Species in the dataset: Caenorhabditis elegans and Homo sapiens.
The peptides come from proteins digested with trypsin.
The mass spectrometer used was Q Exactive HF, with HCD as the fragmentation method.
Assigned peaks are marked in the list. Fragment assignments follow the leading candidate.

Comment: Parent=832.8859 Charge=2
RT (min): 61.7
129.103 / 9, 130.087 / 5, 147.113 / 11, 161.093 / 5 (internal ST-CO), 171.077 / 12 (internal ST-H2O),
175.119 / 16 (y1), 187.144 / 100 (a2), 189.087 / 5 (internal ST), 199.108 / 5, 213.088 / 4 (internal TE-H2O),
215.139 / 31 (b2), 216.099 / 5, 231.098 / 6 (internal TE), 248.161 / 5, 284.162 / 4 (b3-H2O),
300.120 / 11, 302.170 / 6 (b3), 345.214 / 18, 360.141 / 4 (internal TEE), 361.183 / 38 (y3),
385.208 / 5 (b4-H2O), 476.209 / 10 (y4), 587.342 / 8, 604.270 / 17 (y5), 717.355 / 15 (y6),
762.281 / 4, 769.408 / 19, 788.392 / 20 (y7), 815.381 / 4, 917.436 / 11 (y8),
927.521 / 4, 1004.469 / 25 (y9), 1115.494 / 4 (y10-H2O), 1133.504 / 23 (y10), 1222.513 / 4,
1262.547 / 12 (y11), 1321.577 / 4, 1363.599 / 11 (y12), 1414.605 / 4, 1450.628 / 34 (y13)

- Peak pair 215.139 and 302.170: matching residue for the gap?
  A difference of 87.031 is observed; it matches serine (S), residue mass 87.032.

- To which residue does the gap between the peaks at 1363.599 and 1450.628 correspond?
  Observed difference: 87.029. Matching residue: serine (S). Residue mass: 87.032.

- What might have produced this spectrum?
  TISTEESEAIQDGER
Assignment confidence: 99%

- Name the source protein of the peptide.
  Probable coatomer subunit beta' (copb-2, Q20168, Caenorhabditis elegans), residues 329 to 343.

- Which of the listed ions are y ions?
  y1, y3, y4, y5, y6, y7, y8, y9, y10, y11, y12 and y13.

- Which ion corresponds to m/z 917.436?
  The peak at m/z 917.436 belongs to y8, i.e. the last 8 residues (EAIQDGER), charge 1+.